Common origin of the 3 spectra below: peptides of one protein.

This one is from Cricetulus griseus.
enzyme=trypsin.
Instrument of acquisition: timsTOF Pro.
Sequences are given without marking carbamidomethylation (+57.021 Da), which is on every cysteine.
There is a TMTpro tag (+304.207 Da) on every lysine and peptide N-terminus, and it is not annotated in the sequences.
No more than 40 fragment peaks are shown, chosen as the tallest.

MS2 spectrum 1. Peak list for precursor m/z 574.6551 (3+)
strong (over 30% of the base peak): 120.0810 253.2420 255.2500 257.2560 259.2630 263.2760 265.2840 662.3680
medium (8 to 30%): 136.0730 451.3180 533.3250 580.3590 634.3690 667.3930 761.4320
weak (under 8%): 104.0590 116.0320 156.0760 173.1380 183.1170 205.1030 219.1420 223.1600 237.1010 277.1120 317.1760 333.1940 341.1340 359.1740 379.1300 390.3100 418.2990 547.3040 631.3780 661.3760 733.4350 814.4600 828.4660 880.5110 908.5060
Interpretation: LDEVFFSEK
Estimated probability: 0.99
Peak annotations:
y1	451.3180
y2	580.3590
y3	667.3930
y4	814.4600
b1	418.2990
b2	533.3250
b3	662.3680
b4	761.4320
b5	908.5060
a3	634.3690
a4	733.4350
a5	880.5110
imm F	120.0810

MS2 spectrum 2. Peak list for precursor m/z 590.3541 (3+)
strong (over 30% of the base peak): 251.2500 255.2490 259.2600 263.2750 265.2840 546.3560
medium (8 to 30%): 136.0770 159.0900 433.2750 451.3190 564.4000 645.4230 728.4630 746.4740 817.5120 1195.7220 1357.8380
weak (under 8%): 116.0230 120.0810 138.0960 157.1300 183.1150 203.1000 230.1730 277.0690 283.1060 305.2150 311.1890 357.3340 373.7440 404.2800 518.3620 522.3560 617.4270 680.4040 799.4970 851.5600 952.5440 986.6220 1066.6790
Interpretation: QLVTALCDIK
Estimated probability: 0.99
Peak annotations:
y1	451.3190
y2	564.4000
y5	952.5440
b1	433.2750
b2	546.3560
b3	645.4230
b4	746.4740
b5	817.5120
b4-H2O	728.4630
b5-H2O	799.4970
a2	518.3620
a3	617.4270
tag ion	305.2150

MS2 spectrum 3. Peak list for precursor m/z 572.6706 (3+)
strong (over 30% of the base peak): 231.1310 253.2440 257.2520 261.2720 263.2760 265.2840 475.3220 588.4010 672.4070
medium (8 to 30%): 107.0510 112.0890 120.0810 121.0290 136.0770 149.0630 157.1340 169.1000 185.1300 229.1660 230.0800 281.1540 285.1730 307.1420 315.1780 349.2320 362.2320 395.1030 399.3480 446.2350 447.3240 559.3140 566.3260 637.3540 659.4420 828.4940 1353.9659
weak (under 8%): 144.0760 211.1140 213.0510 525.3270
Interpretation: GILANDGVLLAAER
Estimated probability: 0.99
Peak annotations:
y4	446.2350
y5	559.3140
y6	672.4070
y8	828.4940
b1	362.2320
b2	475.3220
b3	588.4010
b4	659.4420
a2	447.3240

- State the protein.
  Proteasome subunit alpha type (Psma4, G3H0C2).

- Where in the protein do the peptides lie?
  GILANDGVLLAAER (36-49), LDEVFFSEK (56-64), QLVTALCDIK (109-118).

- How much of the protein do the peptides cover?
  33 of 261 amino acid residues (13%).